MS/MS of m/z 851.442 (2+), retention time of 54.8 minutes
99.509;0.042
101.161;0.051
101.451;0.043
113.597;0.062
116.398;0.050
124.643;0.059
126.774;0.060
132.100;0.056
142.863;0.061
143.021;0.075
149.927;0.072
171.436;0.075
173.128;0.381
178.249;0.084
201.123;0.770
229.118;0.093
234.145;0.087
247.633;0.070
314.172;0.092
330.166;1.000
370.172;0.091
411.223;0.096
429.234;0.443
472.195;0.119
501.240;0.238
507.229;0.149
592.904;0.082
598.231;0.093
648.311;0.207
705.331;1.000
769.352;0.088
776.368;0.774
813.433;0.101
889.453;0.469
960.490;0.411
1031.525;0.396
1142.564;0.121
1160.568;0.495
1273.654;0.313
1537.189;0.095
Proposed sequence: SLEVIEAALAGFNH[Oxidation]SK (0.70)
Precursor neutral mass: 1700.869 Da
Ions assigned:
a2: 173.128
b2: 201.123
internal EV: 229.118
y2: 234.145
internal IEA: 314.172
b3: 330.166
y3-NH3: 370.172
b4-H2O: 411.223
b4: 429.234
internal GFNH[Oxidation]: 472.195
y4: 501.240
y5: 648.311
y6: 705.331
y7: 776.368
b8: 813.433
y8: 889.453
y9: 960.490
y10: 1031.525
y11-H2O: 1142.564
y11: 1160.568
y12: 1273.654

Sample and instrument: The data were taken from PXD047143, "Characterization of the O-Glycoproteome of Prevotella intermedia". Organism: Prevotella intermedia ATCC 25611 = DSM 20706. The enzyme used for digestion was trypsin. Acquisition was done on Orbitrap Fusion Lumos.